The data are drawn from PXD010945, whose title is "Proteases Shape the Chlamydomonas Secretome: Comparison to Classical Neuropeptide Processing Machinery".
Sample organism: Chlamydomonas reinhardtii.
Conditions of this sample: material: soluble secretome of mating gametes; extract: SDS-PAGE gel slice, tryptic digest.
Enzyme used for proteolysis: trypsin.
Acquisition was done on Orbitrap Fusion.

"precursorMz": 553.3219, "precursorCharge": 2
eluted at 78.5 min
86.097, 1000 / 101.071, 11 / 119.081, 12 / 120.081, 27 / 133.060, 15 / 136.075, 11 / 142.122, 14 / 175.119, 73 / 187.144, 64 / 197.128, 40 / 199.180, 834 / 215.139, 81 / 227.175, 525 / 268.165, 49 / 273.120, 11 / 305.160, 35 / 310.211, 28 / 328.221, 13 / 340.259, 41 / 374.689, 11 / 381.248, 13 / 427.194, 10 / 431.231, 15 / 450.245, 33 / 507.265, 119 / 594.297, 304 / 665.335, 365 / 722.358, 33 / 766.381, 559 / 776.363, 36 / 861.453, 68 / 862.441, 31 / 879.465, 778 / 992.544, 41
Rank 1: IILTASGGAFR
Match confidence: 0.99
Formula: C50H84N14O14; Theoretical neutral mass: 1104.6291 Da; Precursor mass error: +0.1 ppm; Matched intensity: 96%; Protein: 1-deoxy-D-xylulose-5-phosphate reductoisomerase (CHLRE_12g546050v5, A0A2K3D6J2); Location: 225-235; Protein's organism: Chlamydomonas reinhardtii; Observed mass: 1104.629 Da; Stretches of unproven order: G8-F10
Assigned peaks: y1 (175.119) | y4 (450.245) | y5 (507.265) | y6 (594.297) | y7 (665.335) | y8 (766.381) | y9 (879.465) | y10 (992.544) | b2 (227.175) | b3 (340.259) | y2-NH3 (305.160) | y8-H2O++ (374.689) | y9-H2O (861.453) | y9-NH3 (862.441) | y9-H2O++ (431.231) | a2 (199.180) | int(LT-CO) (187.144) | int(LT-H2O) (197.128) | int(LT) (215.139) | int(ASGG) (273.120) | int(ILT-H2O) (310.211) | int(ILT) (328.221) | immonium L/I (86.097) | immonium F (120.081)